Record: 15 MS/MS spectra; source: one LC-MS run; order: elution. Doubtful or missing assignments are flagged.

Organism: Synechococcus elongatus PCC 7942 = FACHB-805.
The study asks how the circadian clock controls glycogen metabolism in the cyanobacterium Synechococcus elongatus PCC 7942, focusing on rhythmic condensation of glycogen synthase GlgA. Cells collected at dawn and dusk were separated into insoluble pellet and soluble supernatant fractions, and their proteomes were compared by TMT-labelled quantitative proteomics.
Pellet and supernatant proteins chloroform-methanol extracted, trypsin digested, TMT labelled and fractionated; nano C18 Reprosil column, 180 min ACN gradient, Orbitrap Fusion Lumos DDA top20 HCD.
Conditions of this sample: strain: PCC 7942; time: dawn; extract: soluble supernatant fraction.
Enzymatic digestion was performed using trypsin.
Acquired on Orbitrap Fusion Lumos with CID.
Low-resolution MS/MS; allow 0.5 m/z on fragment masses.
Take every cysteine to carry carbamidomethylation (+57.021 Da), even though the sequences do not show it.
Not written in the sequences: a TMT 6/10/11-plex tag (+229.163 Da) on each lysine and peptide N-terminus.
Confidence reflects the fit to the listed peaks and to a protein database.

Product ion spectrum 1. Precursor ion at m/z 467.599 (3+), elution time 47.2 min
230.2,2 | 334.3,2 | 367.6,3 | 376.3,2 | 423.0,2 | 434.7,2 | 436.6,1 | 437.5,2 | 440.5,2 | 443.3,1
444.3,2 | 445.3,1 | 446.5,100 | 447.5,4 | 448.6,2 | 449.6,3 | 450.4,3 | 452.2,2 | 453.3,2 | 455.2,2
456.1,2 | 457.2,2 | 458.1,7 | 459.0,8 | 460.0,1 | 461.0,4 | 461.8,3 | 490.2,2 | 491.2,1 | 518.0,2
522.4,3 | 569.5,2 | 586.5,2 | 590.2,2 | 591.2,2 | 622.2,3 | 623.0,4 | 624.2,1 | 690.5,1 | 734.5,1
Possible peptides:
* HSGRPGGM[+15.9949]K (90%)
PTMs: oxidation on M8
Molecular formula: C53[13C]8H103N17[15N]2O16S
Intensity explained: 2%
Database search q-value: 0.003
Protein: Large ribosomal subunit protein uL13 (rplM, Q31L33)
Peak identities:
m/z 518.0: y8 2+
m/z 334.3: b4 2+

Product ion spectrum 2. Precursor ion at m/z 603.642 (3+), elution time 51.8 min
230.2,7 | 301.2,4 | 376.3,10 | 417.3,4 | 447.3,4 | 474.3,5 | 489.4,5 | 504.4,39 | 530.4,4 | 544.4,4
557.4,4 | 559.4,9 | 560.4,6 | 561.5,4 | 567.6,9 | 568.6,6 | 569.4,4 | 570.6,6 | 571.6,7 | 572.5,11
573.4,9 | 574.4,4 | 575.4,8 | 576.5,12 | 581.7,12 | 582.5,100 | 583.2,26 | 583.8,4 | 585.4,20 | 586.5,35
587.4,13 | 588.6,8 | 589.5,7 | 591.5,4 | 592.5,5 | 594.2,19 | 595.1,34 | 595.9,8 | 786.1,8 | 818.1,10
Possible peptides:
* SRQEGTTM[+15.9949]QAIADR (90%)
PTMs: oxidation on M8
Molecular formula: C69[13C]4H126N23[15N]O27S
Intensity explained: 4%
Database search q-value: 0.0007
Protein: Cysteine--tRNA ligase (cysS, Q31MM7)
Peak identities:
m/z 474.3: y4
m/z 301.2: b3 2+ +SRQ
m/z 818.1: b13 2+

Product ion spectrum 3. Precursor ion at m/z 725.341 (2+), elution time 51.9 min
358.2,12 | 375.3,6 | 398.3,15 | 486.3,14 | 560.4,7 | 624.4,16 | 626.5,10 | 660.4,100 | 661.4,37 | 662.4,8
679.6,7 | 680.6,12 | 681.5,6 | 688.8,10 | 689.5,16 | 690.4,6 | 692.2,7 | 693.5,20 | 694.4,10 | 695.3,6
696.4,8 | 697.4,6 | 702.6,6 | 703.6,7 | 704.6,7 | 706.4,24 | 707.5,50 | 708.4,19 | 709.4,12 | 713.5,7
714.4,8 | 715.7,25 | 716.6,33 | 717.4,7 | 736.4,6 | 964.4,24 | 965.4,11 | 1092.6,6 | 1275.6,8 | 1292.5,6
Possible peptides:
* QQPMTGQCDR (90%)
PTMs: only the fixed ones
Molecular formula: C54[13C]4H97N18[15N]O20S2
Intensity explained: 22%
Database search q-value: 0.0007
Protein: Nitrogen assimilation regulatory protein (Synpcc7942_1527, Q31N12)
Peak identities:
m/z 736.4: y6
m/z 964.4: y8 +PM
m/z 1092.6: y9 +Q
m/z 358.2: b1 +Q
m/z 486.3: b2 +Q
m/z 714.4: b4 +PM
m/z 1275.6: b9
m/z 696.4: b4-H2O
m/z 716.6: precursor-H2O 2+
m/z 965.4: y8 M+1

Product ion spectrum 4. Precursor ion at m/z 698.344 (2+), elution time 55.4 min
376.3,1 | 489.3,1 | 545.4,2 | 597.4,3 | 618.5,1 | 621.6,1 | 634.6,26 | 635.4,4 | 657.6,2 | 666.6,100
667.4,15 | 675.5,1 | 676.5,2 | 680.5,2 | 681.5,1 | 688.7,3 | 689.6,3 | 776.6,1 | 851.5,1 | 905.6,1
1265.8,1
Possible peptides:
* M[+15.9949]M[+15.9949]TPELQER (60%)
Peak identities:
m/z 851.5: b5
m/z 597.4: a3
m/z 689.6: precursor-H2O 2+

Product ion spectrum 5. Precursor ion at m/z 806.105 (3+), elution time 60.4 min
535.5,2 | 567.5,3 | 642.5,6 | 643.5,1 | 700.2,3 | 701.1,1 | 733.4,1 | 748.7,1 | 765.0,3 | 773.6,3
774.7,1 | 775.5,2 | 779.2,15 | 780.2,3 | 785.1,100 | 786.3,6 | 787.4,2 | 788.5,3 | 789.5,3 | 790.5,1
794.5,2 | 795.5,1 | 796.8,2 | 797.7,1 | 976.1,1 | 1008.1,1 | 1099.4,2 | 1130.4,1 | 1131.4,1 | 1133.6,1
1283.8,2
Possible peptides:
* AIEM[+15.9949]GRDDLANKPENIR (90%)
PTMs: oxidation on M4
Molecular formula: C96[13C]8H176N28[15N]2O33S
Intensity explained: 6%
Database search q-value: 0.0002
Protein: Elongation factor Ts (tsf, Q31K58)
Peak identities:
m/z 1283.8: y9
m/z 642.5: y9 2+
m/z 567.5: b8 2+

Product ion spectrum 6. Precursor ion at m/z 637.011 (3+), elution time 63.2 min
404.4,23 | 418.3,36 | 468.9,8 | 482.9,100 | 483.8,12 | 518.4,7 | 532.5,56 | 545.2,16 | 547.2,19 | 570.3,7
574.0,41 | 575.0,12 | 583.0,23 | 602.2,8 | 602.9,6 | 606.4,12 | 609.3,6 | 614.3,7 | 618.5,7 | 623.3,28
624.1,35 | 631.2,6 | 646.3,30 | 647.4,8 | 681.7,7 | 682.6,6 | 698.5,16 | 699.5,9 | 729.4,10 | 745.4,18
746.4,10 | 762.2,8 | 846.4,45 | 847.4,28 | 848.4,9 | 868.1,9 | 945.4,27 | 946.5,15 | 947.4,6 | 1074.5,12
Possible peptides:
* LVQAGHEVTVVCPDR (99%)
PTMs: only the fixed ones
Molecular formula: C79[13C]4H138N23[15N]O25S
Intensity explained: 71%
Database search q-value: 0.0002
Protein: 5'-nucleotidase SurE (surE, Q31LH6)
Peak identities:
m/z 547.2: y4
m/z 646.3: y5 +V
m/z 745.4: y6 +V
m/z 846.4: y7 +T
m/z 945.4: y8 +V
m/z 1074.5: y9 +E
m/z 606.4: y10 2+ +H
m/z 570.3: b3 +LVQ
m/z 698.5: b5 +AG
m/z 418.3: b6 2+ +H
m/z 482.9: b7 2+ +E
m/z 532.5: b8 2+ +V
m/z 583.0: b9 2+ +T
m/z 762.2: b12 2+ +VVC
m/z 868.1: b14 2+ +PD
m/z 574.0: b9-H2O 2+
m/z 631.2: precursor-H2O 3+
m/z 647.4: y5 M+1
m/z 699.5: b5 M+1
m/z 746.4: y6 M+1
m/z 847.4: y7 M+1
m/z 946.5: y8 M+1

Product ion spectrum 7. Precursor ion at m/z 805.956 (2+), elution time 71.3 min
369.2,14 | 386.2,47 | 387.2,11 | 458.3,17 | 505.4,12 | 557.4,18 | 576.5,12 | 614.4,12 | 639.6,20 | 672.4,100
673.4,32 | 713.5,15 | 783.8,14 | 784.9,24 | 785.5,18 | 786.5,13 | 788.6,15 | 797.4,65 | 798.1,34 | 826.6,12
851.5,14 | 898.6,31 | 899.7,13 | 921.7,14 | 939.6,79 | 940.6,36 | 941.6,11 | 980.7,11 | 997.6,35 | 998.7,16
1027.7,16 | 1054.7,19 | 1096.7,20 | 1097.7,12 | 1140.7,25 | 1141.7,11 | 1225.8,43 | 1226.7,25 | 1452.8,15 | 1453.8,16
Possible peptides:
* NNVDLLVVEPNR (99%)
PTMs: only the fixed ones
Molecular formula: C67[13C]4H120N19[15N]O22
Intensity explained: 72%
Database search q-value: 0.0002
Protein: SLH domain-containing protein (sek0027, Q8GMR4)
Peak identities:
m/z 386.2: y3 +PNR
m/z 614.4: y5 +VE
m/z 713.5: y6 +V
m/z 826.6: y7 +L
m/z 939.6: y8 +L
m/z 1054.7: y9 +D
m/z 458.3: b2 +NN
m/z 557.4: b3 +V
m/z 672.4: b4 +D
m/z 785.5: b5 +L
m/z 898.6: b6 +L
m/z 997.6: b7 +V
m/z 1096.7: b8 +V
m/z 1225.8: b9 +E
m/z 369.2: y3-NH3
m/z 980.7: b7-NH3
m/z 797.4: precursor-H2O 2+
m/z 387.2: y3 M+1
m/z 673.4: b4 M+1
m/z 899.7: b6 M+1
m/z 940.6: y8 M+1
m/z 998.7: b7 M+1
m/z 1097.7: b8 M+1
m/z 1226.7: b9 M+1

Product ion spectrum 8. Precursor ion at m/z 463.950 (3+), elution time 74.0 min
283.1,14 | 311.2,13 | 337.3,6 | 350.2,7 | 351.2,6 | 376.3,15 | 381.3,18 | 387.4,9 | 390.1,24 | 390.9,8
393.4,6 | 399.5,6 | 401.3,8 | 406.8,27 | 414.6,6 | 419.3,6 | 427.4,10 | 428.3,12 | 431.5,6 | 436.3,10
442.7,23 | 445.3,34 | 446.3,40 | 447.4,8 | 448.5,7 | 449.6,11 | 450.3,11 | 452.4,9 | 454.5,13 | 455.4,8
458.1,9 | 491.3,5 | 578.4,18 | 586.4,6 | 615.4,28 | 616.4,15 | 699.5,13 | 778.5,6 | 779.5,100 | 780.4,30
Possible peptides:
* VEQLLSDK (90%)
PTMs: only the fixed ones
Molecular formula: C56[13C]8H110N12[15N]2O19
Intensity explained: 18%
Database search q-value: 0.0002
Protein: Ribosome-recycling factor (frr, Q31QY0)
Peak identities:
m/z 376.3: y1 +K
m/z 491.3: y2 +D
m/z 578.4: y3 +S
m/z 586.4: b3 +VEQ
m/z 699.5: b4 +L
m/z 350.2: b4 2+
m/z 406.8: b5 2+ +L
m/z 450.3: b6 2+ +S
m/z 337.3: y4-H2O 2+

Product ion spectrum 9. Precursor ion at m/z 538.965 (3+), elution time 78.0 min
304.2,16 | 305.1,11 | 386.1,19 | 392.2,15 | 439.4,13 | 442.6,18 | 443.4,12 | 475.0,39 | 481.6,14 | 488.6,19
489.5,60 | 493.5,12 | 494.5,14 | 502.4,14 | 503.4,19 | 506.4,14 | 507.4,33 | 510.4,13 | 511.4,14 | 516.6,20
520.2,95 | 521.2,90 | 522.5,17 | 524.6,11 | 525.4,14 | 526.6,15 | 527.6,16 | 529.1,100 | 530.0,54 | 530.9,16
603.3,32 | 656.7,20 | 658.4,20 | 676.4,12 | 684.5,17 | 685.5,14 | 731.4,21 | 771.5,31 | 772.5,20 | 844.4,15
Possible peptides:
* EGNQILWQLER (90%)
PTMs: only the fixed ones
Molecular formula: C69[13C]4H116N19[15N]O21
Intensity explained: 15%
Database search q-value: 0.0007
Peak identities:
m/z 304.2: y2 +ER
m/z 731.4: y5 +WQL
m/z 844.4: y6 +L
m/z 658.4: b4
m/z 771.5: b5 +I
m/z 656.7: b9 2+
m/z 502.4: a3
m/z 772.5: b5 M+1

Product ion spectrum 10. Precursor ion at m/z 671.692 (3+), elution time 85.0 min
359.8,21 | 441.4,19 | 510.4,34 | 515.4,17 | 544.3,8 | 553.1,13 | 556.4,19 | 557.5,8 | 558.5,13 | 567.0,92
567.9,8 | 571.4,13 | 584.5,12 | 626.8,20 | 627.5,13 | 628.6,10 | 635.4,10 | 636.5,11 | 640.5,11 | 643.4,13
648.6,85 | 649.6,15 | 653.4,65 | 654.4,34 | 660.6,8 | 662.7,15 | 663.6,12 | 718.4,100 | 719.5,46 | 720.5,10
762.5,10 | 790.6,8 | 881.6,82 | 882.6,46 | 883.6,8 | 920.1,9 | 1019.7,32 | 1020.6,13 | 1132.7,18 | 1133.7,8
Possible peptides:
* VGGIYANDIYPADFIR (90%)
PTMs: only the fixed ones
Molecular formula: C91[13C]4H142N21[15N]O26
Intensity explained: 61%
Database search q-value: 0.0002
Protein: GDP-L-fucose synthase (fcl, Q31MI9)
Peak identities:
m/z 718.4: y6
m/z 359.8: y6 2+
m/z 881.6: y7 +Y
m/z 441.4: y7 2+
m/z 556.4: b4
m/z 790.6: b6 +YA
m/z 1019.7: b8 +ND
m/z 510.4: b8 2+
m/z 1132.7: b9 +I
m/z 567.0: b9 2+
m/z 648.6: b10 2+ +Y
m/z 920.1: b15 2+
m/z 762.5: a6
m/z 557.5: b4 M+1
m/z 882.6: y7 M+1
m/z 1020.6: b8 M+1
m/z 1133.7: b9 M+1

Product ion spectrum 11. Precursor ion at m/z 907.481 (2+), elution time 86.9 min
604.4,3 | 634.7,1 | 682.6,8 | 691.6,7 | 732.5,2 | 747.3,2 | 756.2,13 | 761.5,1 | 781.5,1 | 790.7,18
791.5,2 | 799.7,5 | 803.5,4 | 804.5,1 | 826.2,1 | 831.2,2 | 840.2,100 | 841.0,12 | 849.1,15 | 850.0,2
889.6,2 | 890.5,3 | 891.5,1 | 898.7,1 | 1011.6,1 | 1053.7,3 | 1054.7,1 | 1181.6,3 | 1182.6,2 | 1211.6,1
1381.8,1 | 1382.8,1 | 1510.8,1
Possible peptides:
* QFVQASYQSLESVV (90%)
PTMs: only the fixed ones
Molecular formula: C79[13C]4H129N18[15N]O26
Intensity explained: 9%
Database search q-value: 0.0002
Protein: 1-deoxy-D-xylulose 5-phosphate reductoisomerase (dxr, Q31N26)
Peak identities:
m/z 604.4: b3 +QFV
m/z 803.5: b5 +QA
m/z 890.5: b6 +S
m/z 1053.7: b7 +Y
m/z 1181.6: b8 +Q
m/z 804.5: b5 M+1
m/z 891.5: b6 M+1
m/z 1054.7: b7 M+1
m/z 1182.6: b8 M+1

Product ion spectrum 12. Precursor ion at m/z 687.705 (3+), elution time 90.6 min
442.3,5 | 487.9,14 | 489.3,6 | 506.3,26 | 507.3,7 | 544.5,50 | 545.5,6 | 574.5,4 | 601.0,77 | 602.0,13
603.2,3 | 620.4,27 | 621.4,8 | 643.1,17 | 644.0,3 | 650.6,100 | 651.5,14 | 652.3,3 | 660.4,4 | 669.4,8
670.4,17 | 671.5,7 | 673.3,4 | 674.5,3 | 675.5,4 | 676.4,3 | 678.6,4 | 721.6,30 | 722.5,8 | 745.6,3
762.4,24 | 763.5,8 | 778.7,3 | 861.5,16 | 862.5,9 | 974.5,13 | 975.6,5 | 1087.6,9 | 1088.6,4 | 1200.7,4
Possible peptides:
* DQIDCLILVAANPSFR (90%)
PTMs: only the fixed ones
Molecular formula: C88[13C]4H150N23[15N]O27S
Intensity explained: 74%
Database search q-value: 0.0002
Peak identities:
m/z 506.3: y4
m/z 620.4: y5 +N
m/z 762.4: y7 +AA
m/z 487.9: y9 2+ +LV
m/z 544.5: y10 2+ +I
m/z 1087.6: b7
m/z 650.6: b9 2+ +LV
m/z 721.6: b11 2+ +AA
m/z 778.7: b12 2+ +N
m/z 489.3: y4-NH3
m/z 601.0: y11 2+ or b8 2+
m/z 861.5: y8 or b5
m/z 974.5: b6 or y9
m/z 507.3: y4 M+1
m/z 621.4: y5 M+1
m/z 763.5: y7 M+1
m/z 1088.6: b7 M+1

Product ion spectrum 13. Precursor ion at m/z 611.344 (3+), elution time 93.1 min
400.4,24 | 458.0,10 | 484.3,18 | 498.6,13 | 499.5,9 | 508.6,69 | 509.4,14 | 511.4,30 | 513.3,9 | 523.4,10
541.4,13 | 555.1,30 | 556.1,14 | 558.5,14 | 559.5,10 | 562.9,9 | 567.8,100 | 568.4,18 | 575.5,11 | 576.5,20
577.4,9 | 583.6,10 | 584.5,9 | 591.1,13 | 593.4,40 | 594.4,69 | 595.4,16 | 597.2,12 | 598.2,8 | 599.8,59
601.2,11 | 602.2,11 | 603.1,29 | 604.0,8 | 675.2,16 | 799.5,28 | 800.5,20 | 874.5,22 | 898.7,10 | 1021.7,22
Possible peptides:
* LFEVLTTPAFPPDR (60%)
Peak identities:
m/z 484.3: y4
m/z 799.5: y7 +PAF
m/z 400.4: y7 2+
m/z 675.2: b10 2+
m/z 508.6: b7-H2O 2+

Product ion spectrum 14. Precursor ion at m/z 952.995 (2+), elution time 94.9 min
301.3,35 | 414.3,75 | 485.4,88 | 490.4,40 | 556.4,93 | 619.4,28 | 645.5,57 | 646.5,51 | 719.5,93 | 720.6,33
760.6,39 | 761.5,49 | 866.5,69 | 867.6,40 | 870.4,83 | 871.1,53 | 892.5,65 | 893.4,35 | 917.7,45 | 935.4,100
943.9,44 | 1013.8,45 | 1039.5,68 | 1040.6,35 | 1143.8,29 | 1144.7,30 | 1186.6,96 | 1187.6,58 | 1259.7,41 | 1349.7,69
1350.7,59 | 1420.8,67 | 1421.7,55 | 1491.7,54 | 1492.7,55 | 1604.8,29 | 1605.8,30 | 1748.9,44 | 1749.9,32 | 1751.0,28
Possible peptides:
* ALAAYFFGSEEAMIR (99%)
PTMs: only the fixed ones
Molecular formula: C85[13C]4H134N19[15N]O24S
Intensity explained: 68%
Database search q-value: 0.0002
Peak identities:
m/z 490.4: y4
m/z 619.4: y5 +E
m/z 892.5: y8 +GSE
m/z 1039.5: y9 +F
m/z 1186.6: y10 +F
m/z 1349.7: y11 +Y
m/z 1420.8: y12 +A
m/z 1491.7: y13 +A
m/z 1604.8: y14 +L
m/z 301.3: b1 +A
m/z 414.3: b2 +L
m/z 485.4: b3 +A
m/z 556.4: b4 +A
m/z 719.5: b5 +Y
m/z 866.5: b6 +F
m/z 1013.8: b7 +F
m/z 943.9: precursor-H2O 2+
m/z 720.6: b5 M+1
m/z 867.6: b6 M+1
m/z 893.4: y8 M+1
m/z 1040.6: y9 M+1
m/z 1187.6: y10 M+1
m/z 1350.7: y11 M+1
m/z 1421.7: y12 M+1
m/z 1492.7: y13 M+1
m/z 1605.8: y14 M+1

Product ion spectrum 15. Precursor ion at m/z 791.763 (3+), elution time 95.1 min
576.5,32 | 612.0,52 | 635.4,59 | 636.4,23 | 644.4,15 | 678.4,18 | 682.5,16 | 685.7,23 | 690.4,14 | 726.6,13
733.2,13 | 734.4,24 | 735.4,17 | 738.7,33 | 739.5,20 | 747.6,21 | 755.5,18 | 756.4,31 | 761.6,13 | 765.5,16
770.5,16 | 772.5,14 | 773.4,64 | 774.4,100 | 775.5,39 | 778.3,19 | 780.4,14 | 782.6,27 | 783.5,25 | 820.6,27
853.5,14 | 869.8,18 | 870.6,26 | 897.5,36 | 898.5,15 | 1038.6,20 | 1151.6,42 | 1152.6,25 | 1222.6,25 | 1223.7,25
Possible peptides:
* FAELYGQLPDIYVPSIYR (90%)
PTMs: only the fixed ones
Molecular formula: C111[13C]4H170N23[15N]O30
Intensity explained: 43%
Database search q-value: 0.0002
Peak identities:
m/z 635.4: y5
m/z 734.4: y6 +V
m/z 897.5: y7 +Y
m/z 1222.6: y10 +PDI
m/z 612.0: y10 2+
m/z 690.4: b4
m/z 853.5: b5 +Y
m/z 1038.6: b7 +GQ
m/z 1151.6: b8 +L
m/z 576.5: b8 2+
m/z 682.5: b10 2+ +PD
m/z 738.7: b11 2+ +I
m/z 820.6: b12 2+ +Y
m/z 636.4: y5 M+1
m/z 898.5: y7 M+1
m/z 1152.6: b8 M+1